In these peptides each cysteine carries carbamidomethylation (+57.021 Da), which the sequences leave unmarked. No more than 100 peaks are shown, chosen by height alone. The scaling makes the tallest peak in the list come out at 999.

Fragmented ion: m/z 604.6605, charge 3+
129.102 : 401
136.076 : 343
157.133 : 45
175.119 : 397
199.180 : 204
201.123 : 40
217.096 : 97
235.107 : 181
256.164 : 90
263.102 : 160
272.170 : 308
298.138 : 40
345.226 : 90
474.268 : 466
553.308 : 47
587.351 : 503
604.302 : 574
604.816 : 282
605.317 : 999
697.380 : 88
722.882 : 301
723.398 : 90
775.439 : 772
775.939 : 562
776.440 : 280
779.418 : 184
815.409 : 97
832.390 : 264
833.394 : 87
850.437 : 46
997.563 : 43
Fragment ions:
mz,ion
175.12,y1+
235.11,a2+
263.10,b2+
298.14,APE internal
345.23,y3+
474.27,y4+
553.31,PDRIA internal
587.35,y5+
775.44,y14++
775.94,y14++ M+1
776.44,y14++ M+2
815.41,b7+
997.56,y9+
Possible identities:
1. FDPDRIAPEALLEAVR, fairly confident
Explained intensity: 45% | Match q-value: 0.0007 | Protein's organism: Pseudomonas putida | Measured neutral mass: 1810.960 Da | Order taken from the database: F1-D2, P3-A7, P8-L11, A14-V15

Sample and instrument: This one is from Pseudomonas putida KT2440. The peptides come from proteins digested with trypsin. Spectra from LTQ Orbitrap XL.